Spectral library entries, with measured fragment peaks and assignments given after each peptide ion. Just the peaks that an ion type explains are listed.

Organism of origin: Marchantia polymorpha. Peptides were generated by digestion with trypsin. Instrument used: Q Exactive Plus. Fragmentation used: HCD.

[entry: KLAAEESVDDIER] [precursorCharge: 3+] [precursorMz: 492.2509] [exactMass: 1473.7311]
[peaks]
mz=102.06; abundance=24; id=imm E
mz=175.12; abundance=40; id=y1
mz=287.13; abundance=7; id=y2-17
mz=304.16; abundance=19; id=y2
mz=384.26; abundance=8; id=b4
mz=417.25; abundance=36; id=y3
mz=513.30; abundance=21; id=b5
mz=532.27; abundance=33; id=y4
mz=642.34; abundance=19; id=b6
mz=647.30; abundance=100; id=y5
mz=711.37; abundance=26; id=b7-18
mz=729.38; abundance=32; id=b7
mz=746.37; abundance=18; id=y6
mz=833.39; abundance=9; id=y7
Probability correct: 0.99